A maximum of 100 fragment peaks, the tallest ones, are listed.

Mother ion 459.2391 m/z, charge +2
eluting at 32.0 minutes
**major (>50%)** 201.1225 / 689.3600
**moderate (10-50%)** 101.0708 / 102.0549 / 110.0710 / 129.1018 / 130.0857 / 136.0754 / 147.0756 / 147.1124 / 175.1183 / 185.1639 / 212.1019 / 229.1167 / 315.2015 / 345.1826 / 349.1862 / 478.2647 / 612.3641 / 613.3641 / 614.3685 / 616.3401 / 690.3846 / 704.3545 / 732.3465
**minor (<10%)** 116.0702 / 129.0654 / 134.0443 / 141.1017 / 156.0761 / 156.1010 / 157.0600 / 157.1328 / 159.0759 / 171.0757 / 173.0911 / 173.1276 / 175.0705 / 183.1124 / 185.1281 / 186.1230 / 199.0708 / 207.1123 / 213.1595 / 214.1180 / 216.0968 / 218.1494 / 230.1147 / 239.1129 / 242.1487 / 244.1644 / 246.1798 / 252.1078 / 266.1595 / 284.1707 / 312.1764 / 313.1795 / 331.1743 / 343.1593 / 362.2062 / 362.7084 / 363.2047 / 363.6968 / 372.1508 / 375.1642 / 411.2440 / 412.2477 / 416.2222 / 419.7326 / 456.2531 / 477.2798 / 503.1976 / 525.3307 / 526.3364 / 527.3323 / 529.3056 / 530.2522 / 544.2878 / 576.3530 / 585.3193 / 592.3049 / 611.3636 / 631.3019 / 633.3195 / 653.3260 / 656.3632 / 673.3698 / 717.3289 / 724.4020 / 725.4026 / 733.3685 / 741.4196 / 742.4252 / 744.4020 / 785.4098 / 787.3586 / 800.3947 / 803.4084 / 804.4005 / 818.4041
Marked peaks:
102.05 → immonium E
129.10 → y1-H2O
130.09 → y1-NH3
136.08 → immonium Y
147.11 → y1
201.12 → a2
218.15 → y2
229.12 → b2
315.20 → y3
345.18 → y6 2+
375.16 → internal PNY
478.26 → y4
592.30 → y5
689.36 → y6
800.39 → y7-H2O
818.40 → y7
Rank 1: VEPNYPAK (confidence 0.99)
PTMs: none
Monoisotopic mass: 916.4654 Da
Mass error: -1.9 ppm
Intensity explained: 39%
Bonds covered: 7 of 7
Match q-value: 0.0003
Neutral mass: 916.464 Da
Residues the ladder does not order: none

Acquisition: Organism of origin: Vibrio cholerae O1 biovar El Tor str. N16961. The sample: material: cell lysate immunoprecipitate; genotype: wild type with empty vector control; treatment: anti-FLAG pull-down; medium: LB; time: mid-log phase. Protease: trypsin. Run on Q Exactive Plus, fragmented with HCD.